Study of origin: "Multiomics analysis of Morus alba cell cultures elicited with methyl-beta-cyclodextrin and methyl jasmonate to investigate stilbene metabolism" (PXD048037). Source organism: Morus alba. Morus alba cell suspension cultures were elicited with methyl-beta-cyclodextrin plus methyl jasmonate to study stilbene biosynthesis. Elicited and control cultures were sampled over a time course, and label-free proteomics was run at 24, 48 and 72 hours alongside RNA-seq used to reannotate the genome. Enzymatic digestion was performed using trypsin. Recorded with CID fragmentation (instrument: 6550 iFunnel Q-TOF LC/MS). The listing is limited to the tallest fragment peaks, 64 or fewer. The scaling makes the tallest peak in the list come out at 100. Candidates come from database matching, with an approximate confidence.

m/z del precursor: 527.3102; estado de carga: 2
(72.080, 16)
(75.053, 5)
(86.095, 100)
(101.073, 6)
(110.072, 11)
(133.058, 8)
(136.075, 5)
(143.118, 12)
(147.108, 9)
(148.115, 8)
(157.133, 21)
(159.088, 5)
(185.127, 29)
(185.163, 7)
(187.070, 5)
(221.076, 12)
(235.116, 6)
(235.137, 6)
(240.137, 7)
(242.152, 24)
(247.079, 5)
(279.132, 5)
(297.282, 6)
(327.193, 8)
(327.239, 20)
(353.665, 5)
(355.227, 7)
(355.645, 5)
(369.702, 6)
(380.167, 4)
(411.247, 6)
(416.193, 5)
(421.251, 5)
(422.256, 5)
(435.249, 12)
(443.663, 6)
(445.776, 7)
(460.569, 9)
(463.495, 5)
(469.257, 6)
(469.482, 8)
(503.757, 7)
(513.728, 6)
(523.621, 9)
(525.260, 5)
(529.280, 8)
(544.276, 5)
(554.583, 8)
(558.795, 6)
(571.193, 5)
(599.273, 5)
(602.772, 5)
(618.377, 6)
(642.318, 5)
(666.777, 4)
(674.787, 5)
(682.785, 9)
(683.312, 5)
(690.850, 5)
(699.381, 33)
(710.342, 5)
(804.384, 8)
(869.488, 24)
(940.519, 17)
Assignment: IAGIGLIHPY
Assignment confidence: near certain, 99%
Could also be: none found
Modified residues: none | Chemical formula: C51H80N12O12 | Monoisotopic mass: 1052.6019 Da | Intensity explained: 50% | Cleavages seen: 7 of 9 | Protein match: Putative carboxylesterase 2 (L484_003376, W9QXL6) | Neutral mass: 1052.606 Da | Residues whose order the peaks leave open: G5-L6, P9-Y10
What each peak is:
(72.080, 16) (?)
(75.053, 5) (?)
(86.095, 100) (L/I immonium)
(101.073, 6) (?)
(110.072, 11) (H immonium)
(133.058, 8) (?)
(136.075, 5) (Y immonium)
(143.118, 12) (?)
(147.108, 9) (?)
(148.115, 8) (?)
(157.133, 21) (a2)
(159.088, 5) (?)
(185.127, 29) (b2)
(185.163, 7) (?)
(187.070, 5) (?)
(221.076, 12) (?)
(235.116, 6) (?)
(235.137, 6) (?)
(240.137, 7) (?)
(242.152, 24) (b3)
(247.079, 5) (?)
(279.132, 5) (y2)
(297.282, 6) (?)
(327.193, 8) (?)
(327.239, 20) (a4)
(353.665, 5) (?)
(355.227, 7) (b4)
(355.645, 5) (?)
(369.702, 6) (?)
(380.167, 4) (?)
(411.247, 6) (?)
(416.193, 5) (y3)
(421.251, 5) (?)
(422.256, 5) (?)
(435.249, 12) (y8++)
(443.663, 6) (?)
(445.776, 7) (?)
(460.569, 9) (?)
(463.495, 5) (?)
(469.257, 6) (?)
(469.482, 8) (?)
(503.757, 7) (?)
(513.728, 6) (?)
(523.621, 9) (?)
(525.260, 5) (?)
(529.280, 8) (y4)
(544.276, 5) (?)
(554.583, 8) (?)
(558.795, 6) (?)
(571.193, 5) (?)
(599.273, 5) (?)
(602.772, 5) (?)
(618.377, 6) (?)
(642.318, 5) (?)
(666.777, 4) (?)
(674.787, 5) (?)
(682.785, 9) (?)
(683.312, 5) (?)
(690.850, 5) (?)
(699.381, 33) (y6)
(710.342, 5) (?)
(804.384, 8) (?)
(869.488, 24) (y8)
(940.519, 17) (y9)